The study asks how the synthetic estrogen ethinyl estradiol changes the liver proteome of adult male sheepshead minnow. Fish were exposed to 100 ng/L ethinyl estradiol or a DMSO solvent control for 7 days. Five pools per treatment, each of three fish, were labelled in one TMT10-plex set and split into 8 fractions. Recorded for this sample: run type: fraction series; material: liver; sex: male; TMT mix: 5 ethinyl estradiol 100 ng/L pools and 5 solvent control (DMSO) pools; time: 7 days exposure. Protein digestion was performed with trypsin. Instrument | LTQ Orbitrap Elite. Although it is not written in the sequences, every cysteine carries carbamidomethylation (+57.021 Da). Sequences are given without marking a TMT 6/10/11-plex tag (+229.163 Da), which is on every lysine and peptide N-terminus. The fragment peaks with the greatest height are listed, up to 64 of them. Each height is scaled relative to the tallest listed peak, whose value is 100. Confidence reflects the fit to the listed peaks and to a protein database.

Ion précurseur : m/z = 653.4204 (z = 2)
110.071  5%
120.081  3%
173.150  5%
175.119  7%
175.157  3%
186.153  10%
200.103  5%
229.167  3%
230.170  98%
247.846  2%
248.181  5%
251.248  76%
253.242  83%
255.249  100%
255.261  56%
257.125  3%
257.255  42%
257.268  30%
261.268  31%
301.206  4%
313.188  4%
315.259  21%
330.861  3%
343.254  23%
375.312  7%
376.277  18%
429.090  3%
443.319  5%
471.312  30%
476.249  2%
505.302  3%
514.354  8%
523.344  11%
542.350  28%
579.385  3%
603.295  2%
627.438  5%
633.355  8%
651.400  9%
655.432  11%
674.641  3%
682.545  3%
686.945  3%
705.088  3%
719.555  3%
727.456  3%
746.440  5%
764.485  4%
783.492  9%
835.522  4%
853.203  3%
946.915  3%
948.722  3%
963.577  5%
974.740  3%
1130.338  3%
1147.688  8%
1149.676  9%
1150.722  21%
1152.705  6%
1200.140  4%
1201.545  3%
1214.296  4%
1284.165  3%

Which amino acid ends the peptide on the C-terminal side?
K, lysine.

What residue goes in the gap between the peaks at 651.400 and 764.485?
The gap equals 113.085 and corresponds to leucine or isoleucine (L/I), which has a residue mass of 113.084.

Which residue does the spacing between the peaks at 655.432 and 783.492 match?
Spacing 128.060 -> glutamine (Q), residue mass 128.059.

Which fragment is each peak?
376.277 [y1 +K], 523.344 [y2 +F], 651.400 [y3 +Q], 764.485 [y4 +I], 835.522 [y5 +A], 963.577 [y6 +Q], 343.254 [b1 +L], 471.312 [b2 +Q], 542.350 [b3 +A], 655.432 [b4 +I], 783.492 [b5 +Q], 315.259 [a1], 443.319 [a2], 514.354 [a3], 627.438 [a4], 313.188 [internal QAI], 120.081 [immonium F], 230.170 [cleaved tag]

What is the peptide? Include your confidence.
LQAIQFK (99%)

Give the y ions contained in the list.
y1, y2, y3, y4, y5 and y6.

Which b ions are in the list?
b1, b2, b3, b4 and b5.

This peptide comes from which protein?
Short-chain specific acyl-CoA dehydrogenase, mitochondrial (A0A3Q2CNT5), residues 306 to 312; the same sequence is also encoded elsewhere (other genes: 1).

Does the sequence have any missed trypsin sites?
No, none.